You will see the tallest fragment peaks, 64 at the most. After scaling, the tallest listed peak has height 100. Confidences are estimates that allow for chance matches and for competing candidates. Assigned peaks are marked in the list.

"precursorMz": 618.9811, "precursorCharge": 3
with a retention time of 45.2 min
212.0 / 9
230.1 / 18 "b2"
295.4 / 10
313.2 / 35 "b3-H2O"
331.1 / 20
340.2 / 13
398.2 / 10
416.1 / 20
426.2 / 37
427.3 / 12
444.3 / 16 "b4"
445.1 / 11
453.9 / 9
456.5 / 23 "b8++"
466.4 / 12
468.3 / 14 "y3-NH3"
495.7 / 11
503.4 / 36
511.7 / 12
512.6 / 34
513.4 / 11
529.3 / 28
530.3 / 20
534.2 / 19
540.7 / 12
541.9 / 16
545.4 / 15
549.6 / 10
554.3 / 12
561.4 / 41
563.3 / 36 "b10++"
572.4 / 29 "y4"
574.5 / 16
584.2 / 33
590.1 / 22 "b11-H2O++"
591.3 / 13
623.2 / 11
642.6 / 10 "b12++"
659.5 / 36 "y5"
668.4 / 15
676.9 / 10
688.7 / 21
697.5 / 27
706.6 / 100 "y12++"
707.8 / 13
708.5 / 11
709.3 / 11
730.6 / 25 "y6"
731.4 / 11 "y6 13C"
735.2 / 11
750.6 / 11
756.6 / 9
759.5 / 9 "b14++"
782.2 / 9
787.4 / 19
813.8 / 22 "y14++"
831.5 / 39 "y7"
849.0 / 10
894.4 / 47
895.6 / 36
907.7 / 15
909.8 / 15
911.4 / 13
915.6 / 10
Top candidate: DNTIPNKQITASSFYR, probability 0.99
Elemental formula: C81H127N23O27
Precursor mass error: -3.1 ppm
Backbone bonds with an ion: 8 of 15
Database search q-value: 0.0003

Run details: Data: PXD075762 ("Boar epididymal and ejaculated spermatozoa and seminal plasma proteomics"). The sample analysed here came from Sus scrofa domesticus. The study characterises the proteomes of boar epididymal spermatozoa, ejaculated spermatozoa and seminal plasma to identify seminal plasma proteins bound to ejaculated sperm. Pooled samples from several boars were separated by SDS-PAGE into 20 gel bands each, and each band was analysed by nanoLC-MS/MS, in technical triplicate for the sperm samples. Experimental condition: strain: Pietrain; material: epididymal spermatozoa; health: mature fertile; fraction: gel band 17; extract: SDS extraction, SDS-PAGE in-gel tryptic digest. Proteins were cut into peptides with trypsin. Fragmentation: CID; instrument: LTQ Orbitrap Velos. Fragment m/z values are accurate only to about 0.5.